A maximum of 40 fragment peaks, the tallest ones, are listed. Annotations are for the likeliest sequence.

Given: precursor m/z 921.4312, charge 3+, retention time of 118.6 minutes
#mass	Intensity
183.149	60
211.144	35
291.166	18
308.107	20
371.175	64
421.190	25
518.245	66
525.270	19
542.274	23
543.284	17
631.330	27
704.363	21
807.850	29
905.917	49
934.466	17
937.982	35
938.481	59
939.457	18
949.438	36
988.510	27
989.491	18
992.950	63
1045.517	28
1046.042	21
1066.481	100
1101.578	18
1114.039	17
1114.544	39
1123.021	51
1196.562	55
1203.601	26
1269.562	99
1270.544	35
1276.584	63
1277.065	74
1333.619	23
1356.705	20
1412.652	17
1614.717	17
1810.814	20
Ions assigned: 291.17 -> y3 +GSK, 525.27 -> y5 +YA, 1269.56 -> y11, 1614.72 -> y14 +GC[Carbamidomethyl]K, 807.85 -> y14^2+, 1810.81 -> y16 +PV, 905.92 -> y16^2+, 949.44 -> y17^2+ +S, 992.95 -> y18^2+ +S, 1066.48 -> y19^2+ +F, 1123.02 -> y20^2+ +I, 1196.56 -> y21^2+ +F, 1276.58 -> y22^2+ +C[Carbamidomethyl], 211.14 -> b2 +PL, 371.18 -> b3 +C[Carbamidomethyl], 518.25 -> b4 +F, 631.33 -> b5 +I, 1114.04 -> y20-18^2+, 934.47 -> b8-18, 183.15 -> a2, 308.11 -> internal C[Carbamidomethyl]F, 421.19 -> internal LC[Carbamidomethyl]F, 542.27 -> internal PVGC[Carbamidomethyl]K, 1114.54 -> y20-18^2+ isotope
Interpretation: PLC[Carbamidomethyl]FIFSSPVGC[Carbamidomethyl]KPEQQMMYAGSK
Est. probability: 90%
Mods: carbamidomethylation on C3 and carbamidomethylation on C12
Calculated monoisotopic mass: 2761.2736 Da
Mass error: -0.7 ppm
Explained intensity: 69%

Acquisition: Taxonomy: Homo sapiens. Conditions of this sample: run type: fraction series; material: cell lysate tryptic digest; method: 2D SCX-RP UHPLC-MS/MS, long gradients; fraction: SCX 100 mM salt step. The technique used to fragment the peptides was HCD.